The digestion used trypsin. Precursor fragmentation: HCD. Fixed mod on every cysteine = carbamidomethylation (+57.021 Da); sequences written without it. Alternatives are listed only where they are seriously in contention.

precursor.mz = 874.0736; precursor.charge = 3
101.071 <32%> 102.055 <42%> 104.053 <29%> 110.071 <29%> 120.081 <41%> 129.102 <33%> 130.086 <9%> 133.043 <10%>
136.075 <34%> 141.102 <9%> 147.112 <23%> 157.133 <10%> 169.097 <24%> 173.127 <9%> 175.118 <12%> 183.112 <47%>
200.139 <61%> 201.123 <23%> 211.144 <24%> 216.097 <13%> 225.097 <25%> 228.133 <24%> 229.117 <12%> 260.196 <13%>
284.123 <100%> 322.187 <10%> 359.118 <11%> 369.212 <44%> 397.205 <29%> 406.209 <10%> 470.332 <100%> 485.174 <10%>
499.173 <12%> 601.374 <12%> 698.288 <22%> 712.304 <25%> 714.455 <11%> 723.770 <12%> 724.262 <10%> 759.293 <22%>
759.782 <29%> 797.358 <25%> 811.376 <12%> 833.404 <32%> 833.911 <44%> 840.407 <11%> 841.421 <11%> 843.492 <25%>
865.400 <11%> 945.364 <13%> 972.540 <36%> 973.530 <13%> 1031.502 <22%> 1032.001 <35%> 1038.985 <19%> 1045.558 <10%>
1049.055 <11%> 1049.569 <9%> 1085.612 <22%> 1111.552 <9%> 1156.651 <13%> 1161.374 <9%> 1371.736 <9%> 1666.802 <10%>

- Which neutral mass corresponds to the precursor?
  Result 2619.199 Da; calc: (m/z − 1.00728) × 3.

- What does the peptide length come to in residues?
  Its length is 22 residues.

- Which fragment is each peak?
  y1 +K 147.11
y2 +L 260.20
y4 +PL 470.33
y5 +M 601.37
y6 +L 714.46
y7 +E 843.49
y8 +E 972.54
y9 +L 1085.61
y10 +A 1156.65
y12 +SQ 1371.74
b2 +QV 228.13
y1-H2O 129.10
y1-NH3 130.09
b8-H2O++ 499.17
b12-H2O++ 723.77
b12-NH3++ 724.26
b13-H2O++ 759.29
b13-NH3++ 759.78
b16-NH3++ 945.36
a1 101.07
a2 200.14
immonium E 102.06
immonium M 104.05
immonium H 110.07
immonium C(cam) 133.04
immonium Y 136.08

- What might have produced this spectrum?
  QVECMDDHYASQALEELMPLLK
How sure: very high, 99%

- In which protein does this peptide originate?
  Serine/threonine kinase-like domain-containing protein STKLD1 (STKLD1, Q8NE28), residues 58 to 79.